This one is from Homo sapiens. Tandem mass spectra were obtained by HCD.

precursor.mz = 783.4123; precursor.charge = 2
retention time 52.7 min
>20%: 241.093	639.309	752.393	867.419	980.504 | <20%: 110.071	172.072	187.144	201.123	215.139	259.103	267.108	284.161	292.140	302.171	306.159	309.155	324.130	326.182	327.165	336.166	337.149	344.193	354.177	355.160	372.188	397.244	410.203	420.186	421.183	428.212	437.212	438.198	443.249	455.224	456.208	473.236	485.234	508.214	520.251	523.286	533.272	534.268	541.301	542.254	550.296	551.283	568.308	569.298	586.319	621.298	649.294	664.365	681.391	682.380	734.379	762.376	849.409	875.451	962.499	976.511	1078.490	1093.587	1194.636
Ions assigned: y_4 = 485.234, y_5 +G = 542.254, y_6 +P = 639.309, y_7 +L = 752.393, y_8 +D = 867.419, y_9 +I = 980.504, y_10 +L = 1093.587, y_11 +T = 1194.636, b_2 +GN = 172.072, b_3 +S = 259.103, b_4 +L = 372.188, b_5 +T = 473.236, b_6 +L = 586.319, y_2-18 = 201.123, y_6-18 = 621.298, y_7-18 = 734.379, y_8-18 = 849.409, y_9-18 = 962.499, b_3-18 = 241.093, b_4-18 = 354.177, b_4-17 = 355.160, b_5-18 = 455.224, b_5-17 = 456.208, b_6-18 = 568.308, b_6-17 = 569.298, b_7-18 = 681.391, b_7-17 = 682.380, a_4 = 344.193, LT-28 internal = 187.144, LT internal = 215.139, HE internal = 267.108, SLT-18 internal = 284.161, PGH internal = 292.140, SLT internal = 302.171, GHE internal = 324.130, PGHE internal = 421.183, TLID internal = 443.249, PGHES internal = 508.214, Imm-H = 110.071
Match: GNSLTLIDLPGHESL, probability 99%
Mods: none
Calculated mass: 1564.8097 Da
Share of listed intensity explained: 78%
Bond coverage: 10 of 14
From protein: Signal recognition particle receptor subunit beta (SRPRB, Q9Y5M8)
Location: 110-124
Order not fixed by the main ion series: G1-N2, H12-L15